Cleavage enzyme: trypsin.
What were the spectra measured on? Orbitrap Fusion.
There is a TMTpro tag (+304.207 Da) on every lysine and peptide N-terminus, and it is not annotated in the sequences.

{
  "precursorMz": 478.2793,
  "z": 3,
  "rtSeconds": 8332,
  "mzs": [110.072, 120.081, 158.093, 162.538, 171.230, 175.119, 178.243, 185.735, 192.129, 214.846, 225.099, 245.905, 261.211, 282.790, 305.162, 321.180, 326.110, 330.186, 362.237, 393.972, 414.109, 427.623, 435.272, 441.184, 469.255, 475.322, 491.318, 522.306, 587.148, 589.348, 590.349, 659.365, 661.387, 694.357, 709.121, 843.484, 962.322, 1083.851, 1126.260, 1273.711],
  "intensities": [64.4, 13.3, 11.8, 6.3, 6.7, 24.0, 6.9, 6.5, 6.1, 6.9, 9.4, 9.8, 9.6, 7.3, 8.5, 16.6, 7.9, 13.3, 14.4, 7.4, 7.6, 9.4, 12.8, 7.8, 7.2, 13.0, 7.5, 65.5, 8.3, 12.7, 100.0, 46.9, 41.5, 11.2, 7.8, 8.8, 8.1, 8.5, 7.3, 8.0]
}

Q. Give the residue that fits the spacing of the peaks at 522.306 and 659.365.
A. The difference is 137.059, which corresponds to histidine (H), residue mass 137.059.

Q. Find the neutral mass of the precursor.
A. Taking the proton mass 1.00728 off the m/z and then multiplying by 3 gives 1431.816 Da.

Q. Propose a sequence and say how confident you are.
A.
* GIDAIHSIFR - confident

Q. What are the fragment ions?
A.
  175.119 y1+
  435.272 y3+
  522.306 y4+
  659.365 y5+
  330.186 y5++
  843.484 y7+
  362.237 b1+
  475.322 b2+
  590.349 b3+
  661.387 b4+
  158.093 y1-NH3+
  305.162 y2-NH3+
  321.180 y5-H2O++
  225.099 HS internal
  110.072 imm(H)
  120.081 imm(F)